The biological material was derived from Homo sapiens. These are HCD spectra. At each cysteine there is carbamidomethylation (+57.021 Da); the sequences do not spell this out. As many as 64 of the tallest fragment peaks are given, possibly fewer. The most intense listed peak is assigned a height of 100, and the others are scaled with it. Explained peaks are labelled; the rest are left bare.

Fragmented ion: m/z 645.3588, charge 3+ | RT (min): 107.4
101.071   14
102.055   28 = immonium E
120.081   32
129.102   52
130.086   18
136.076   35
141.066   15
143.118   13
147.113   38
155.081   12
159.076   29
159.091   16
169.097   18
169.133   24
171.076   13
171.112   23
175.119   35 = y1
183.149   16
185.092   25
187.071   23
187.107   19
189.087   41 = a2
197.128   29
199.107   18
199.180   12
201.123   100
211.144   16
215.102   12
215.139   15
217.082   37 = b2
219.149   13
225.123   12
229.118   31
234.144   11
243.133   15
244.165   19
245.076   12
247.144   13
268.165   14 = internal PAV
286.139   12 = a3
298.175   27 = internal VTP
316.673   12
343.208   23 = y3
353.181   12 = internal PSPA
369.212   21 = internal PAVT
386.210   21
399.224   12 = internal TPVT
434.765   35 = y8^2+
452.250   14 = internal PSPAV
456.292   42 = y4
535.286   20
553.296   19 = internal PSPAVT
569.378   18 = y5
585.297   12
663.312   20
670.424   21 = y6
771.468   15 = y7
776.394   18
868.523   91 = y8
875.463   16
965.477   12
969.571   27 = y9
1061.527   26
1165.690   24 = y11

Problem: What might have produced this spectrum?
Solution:
1. SEPSPAVTPVTPTTLIAPR: high

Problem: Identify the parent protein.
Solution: Sorting nexin-2 (SNX2, O60749), residues 94 to 112.

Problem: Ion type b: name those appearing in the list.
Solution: b2.